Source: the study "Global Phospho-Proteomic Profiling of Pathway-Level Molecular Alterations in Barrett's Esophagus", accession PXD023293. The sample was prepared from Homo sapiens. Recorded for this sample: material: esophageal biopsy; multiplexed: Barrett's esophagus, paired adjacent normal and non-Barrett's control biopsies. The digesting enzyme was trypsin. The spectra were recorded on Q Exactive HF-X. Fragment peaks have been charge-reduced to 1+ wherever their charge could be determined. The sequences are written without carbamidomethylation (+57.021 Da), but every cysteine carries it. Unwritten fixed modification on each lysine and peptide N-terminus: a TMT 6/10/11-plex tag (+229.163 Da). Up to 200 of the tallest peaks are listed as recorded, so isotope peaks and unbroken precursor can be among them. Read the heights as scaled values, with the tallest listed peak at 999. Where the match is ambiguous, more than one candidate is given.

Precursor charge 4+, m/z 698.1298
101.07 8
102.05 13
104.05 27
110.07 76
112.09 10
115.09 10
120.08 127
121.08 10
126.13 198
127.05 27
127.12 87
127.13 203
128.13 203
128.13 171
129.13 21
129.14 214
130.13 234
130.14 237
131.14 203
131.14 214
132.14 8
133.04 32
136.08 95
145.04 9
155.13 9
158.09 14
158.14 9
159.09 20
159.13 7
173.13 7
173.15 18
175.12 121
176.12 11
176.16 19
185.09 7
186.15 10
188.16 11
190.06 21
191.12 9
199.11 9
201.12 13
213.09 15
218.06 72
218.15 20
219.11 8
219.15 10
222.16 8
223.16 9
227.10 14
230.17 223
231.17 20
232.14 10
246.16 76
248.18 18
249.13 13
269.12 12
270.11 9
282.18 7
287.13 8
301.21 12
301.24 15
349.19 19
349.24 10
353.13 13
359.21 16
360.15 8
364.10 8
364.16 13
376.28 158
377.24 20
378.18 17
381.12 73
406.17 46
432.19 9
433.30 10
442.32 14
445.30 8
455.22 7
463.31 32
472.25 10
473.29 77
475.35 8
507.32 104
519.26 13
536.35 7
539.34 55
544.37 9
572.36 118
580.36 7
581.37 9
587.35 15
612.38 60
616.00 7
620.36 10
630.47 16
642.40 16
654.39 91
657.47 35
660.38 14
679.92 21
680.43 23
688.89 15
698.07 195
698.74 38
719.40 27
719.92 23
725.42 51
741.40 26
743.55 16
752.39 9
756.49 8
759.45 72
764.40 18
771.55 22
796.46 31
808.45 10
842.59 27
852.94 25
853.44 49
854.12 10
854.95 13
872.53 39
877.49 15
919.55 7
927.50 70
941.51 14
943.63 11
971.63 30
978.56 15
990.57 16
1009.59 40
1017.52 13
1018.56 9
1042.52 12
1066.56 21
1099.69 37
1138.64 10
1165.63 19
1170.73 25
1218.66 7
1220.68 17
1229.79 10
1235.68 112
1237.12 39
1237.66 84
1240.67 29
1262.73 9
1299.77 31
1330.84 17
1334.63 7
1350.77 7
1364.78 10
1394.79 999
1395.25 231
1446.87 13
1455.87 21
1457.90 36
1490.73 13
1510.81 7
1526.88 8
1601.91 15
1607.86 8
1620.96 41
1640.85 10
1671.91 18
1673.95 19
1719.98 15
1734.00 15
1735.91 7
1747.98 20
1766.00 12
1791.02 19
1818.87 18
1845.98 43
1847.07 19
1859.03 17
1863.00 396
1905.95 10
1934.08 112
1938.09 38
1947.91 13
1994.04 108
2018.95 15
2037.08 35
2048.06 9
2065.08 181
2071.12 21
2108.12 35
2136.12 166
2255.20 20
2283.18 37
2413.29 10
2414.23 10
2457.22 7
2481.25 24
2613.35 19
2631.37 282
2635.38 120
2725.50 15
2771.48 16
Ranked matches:
#1 AKLAEQAERYEDMAAFMK	firm
Modified residues: only the fixed ones
Elemental formula: C115[13C]12H204N27[15N]3O35S2
Mass error: +1.5 ppm
Share of listed intensity explained: 50%
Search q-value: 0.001
Source protein: 14-3-3 protein sigma (SFN, P31947)
Taxon: Homo sapiens
Order taken from the database: K2-L3, Y10-E11
Identified fragments:
1863.00	b12
130.14	tag reporter
130.13	tag reporter
1395.25	precursor++
230.17	whole tag
129.14	tag reporter
131.14	tag reporter
131.14	tag reporter
128.13	tag reporter
127.13	tag reporter
126.13	tag reporter
2065.08	b14
128.13	tag reporter
2136.12	b15
376.28	y1
120.08	immonium F
1994.04	b13
507.32	y2
136.08	immonium Y
654.39	y3
127.12	tag reporter
927.50	y6
725.42	y4
1845.98	b12-NH3
1099.69	b6
2283.18	b16
2108.12	a15
2037.08	a14
1299.77	b8
796.46	y5
971.63	b5
842.59	b4
104.05	immonium M
1170.73	b7
719.92	b9-NH3++
771.55	b3
1455.87	b9
129.13	tag reporter
231.17	whole tag isotope
2255.20	a16
1747.98	b11
1818.87	y13
630.47	a2
743.55	a3
2018.95	y15
1601.91	b10-NH3
1719.98	a11
1490.73	y10
102.05	immonium E
1947.91	y14
301.21	b1
1042.52	y7
943.63	a5
121.08	immonium F isotope
112.09	immonium R-NH3
2414.23	b17
2048.06	b14-NH3
132.14	tag reporter isotope
101.07	immonium Q
1334.63	y9